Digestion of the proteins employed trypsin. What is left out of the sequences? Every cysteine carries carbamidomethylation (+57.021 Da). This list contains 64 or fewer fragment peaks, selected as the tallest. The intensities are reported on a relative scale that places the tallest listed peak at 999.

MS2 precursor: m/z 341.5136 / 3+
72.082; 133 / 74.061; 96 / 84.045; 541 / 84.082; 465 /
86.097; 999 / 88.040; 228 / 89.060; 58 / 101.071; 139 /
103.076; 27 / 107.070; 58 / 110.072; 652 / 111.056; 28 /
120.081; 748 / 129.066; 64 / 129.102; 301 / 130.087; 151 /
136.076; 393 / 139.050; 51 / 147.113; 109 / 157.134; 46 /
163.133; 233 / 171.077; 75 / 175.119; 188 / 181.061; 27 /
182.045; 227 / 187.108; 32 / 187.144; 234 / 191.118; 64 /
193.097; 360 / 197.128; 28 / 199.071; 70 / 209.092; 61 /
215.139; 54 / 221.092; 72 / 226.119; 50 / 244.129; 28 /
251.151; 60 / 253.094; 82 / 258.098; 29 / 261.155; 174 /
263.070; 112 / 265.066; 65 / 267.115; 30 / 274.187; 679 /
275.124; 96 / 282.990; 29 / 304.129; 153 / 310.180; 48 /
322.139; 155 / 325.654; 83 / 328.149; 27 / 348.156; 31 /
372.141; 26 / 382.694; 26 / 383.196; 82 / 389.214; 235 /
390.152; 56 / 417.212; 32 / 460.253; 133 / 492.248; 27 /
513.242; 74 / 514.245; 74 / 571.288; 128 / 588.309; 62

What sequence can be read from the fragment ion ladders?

Precursor: m/z 341.5136; charge: 3+; neutral mass: 1021.519 Da.

From the C-terminus, the y series, with water plus one proton (19.018) as its origin:
y1 175.119: +156.101 = R
y2 274.187: +99.068 = V
y3 389.214: +115.027 = D
y4 460.253: +71.039 = A
y5 588.309: +128.056 = Q
End of the y ladder to MH+: 434.22 = a gap, not read here

The b series goes from the N-terminus, and its starting value is a proton (1.007):
b2 221.092: +220.085 = tentatively G + Y, order unknown
b3 322.139: +101.047 = T

Between the cleavages of b 322.139 and y 588.309, by the precursor mass: 113.09 = L/I

Result: (220.085 Da)TLQADVR, incomplete where a mass is shown. L = Leu or Ile.

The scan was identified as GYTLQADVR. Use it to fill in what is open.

- GY: calculated 220.085, observed 220.085
The whole peptide comes to 1021.519 Da, against 1021.519 measured.

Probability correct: 99%
Matched peaks:
175.119,y1
274.187,y2
389.214,y3
460.253,y4
588.309,y5
221.092,b2
322.139,b3
571.288,y5-17
304.129,b3-18
417.212,b4-18
193.097,a2
72.082,immonium V
74.061,immonium T
84.045,immonium Q-17
86.097,immonium L/I
88.040,immonium D
101.071,immonium Q
136.076,immonium Y